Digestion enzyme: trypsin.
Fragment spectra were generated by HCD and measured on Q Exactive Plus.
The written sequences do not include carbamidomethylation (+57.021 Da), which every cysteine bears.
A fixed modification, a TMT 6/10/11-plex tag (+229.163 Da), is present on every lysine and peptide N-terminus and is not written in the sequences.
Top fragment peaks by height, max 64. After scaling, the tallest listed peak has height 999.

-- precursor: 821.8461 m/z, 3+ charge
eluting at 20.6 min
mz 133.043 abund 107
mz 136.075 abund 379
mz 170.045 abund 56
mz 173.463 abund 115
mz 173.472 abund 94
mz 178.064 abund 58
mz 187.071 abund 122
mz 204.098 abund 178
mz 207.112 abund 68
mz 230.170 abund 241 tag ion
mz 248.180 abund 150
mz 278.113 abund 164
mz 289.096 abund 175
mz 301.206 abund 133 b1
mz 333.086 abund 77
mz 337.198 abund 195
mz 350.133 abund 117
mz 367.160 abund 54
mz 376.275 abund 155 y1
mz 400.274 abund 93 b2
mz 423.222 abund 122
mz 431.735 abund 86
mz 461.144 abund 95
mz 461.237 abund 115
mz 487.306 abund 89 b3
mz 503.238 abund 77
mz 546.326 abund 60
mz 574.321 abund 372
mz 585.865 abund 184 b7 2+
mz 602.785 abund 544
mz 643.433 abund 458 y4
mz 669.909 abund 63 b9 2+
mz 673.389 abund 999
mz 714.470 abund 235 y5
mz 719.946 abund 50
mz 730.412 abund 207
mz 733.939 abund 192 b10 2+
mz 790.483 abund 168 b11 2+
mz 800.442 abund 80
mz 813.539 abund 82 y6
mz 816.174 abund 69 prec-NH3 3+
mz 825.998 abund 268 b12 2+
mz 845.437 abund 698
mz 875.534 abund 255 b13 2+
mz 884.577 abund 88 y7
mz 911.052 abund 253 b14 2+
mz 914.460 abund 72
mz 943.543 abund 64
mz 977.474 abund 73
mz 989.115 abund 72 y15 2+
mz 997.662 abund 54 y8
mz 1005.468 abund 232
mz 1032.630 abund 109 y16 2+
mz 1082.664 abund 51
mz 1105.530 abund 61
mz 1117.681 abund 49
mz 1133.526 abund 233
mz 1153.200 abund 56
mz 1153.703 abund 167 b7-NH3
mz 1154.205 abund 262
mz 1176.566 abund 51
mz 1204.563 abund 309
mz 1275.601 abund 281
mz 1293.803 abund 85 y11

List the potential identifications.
{"AVSPTQKPAQLAVAPGLK": 0.99}

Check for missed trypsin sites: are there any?
Zero.

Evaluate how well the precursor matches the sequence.
A theoretical m/z of 821.8470 puts the error at -1.2 ppm.